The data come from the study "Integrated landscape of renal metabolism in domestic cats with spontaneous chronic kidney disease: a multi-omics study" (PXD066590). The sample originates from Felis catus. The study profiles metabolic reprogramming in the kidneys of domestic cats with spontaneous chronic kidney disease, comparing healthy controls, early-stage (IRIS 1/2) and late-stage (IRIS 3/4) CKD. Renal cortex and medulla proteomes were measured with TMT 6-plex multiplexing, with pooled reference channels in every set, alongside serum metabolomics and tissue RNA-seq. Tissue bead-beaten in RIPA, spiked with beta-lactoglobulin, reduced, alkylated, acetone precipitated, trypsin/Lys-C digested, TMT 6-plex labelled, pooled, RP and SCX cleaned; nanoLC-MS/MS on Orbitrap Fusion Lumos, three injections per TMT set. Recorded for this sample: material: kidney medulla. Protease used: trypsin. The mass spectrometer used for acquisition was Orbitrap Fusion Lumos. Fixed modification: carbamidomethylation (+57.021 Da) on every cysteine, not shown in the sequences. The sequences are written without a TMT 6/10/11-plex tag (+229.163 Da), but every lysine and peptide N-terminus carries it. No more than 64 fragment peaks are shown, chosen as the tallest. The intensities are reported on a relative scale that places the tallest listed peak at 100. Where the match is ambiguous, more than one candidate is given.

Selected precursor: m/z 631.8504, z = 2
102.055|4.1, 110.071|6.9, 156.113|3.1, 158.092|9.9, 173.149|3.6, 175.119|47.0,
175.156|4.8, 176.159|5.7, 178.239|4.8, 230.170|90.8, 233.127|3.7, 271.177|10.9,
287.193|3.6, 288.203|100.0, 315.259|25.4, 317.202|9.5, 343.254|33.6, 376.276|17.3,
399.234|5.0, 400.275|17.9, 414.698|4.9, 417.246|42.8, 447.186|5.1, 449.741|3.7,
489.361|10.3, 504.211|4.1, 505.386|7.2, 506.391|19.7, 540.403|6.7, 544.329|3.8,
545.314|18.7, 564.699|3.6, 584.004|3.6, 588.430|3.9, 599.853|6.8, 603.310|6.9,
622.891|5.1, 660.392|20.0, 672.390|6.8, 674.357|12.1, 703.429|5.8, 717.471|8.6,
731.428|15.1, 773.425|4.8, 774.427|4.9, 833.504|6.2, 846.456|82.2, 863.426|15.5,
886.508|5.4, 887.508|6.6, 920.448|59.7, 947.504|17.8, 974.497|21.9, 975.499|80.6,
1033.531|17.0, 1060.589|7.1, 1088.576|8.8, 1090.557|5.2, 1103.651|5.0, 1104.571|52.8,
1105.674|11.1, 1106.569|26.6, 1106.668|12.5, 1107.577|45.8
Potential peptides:
1. LGPYADELR, near certain
PTMs: only the fixed ones | Monoisotopic mass: 1261.6869 Da | Mass error: -0.5 ppm | Bond coverage: 7 of 8 | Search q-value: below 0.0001 | Protein's organism: Felis catus | Precursor neutral mass: 1261.686 Da
Assignments:
102.06	imm E
158.09	y1-NH3
175.12	y1
230.17	intact tag
271.18	y2-NH3
288.20	y2
315.26	a1
343.25	b1
399.23	y3-H2O
400.28	b2
417.25	y3
447.19	internal PYAD
603.31	y5
660.39	b4
703.43	a5
731.43	b5
846.46	b6
863.43	y7
920.45	y8
947.50	a7
975.50	b7
1060.59	a8
1088.58	b8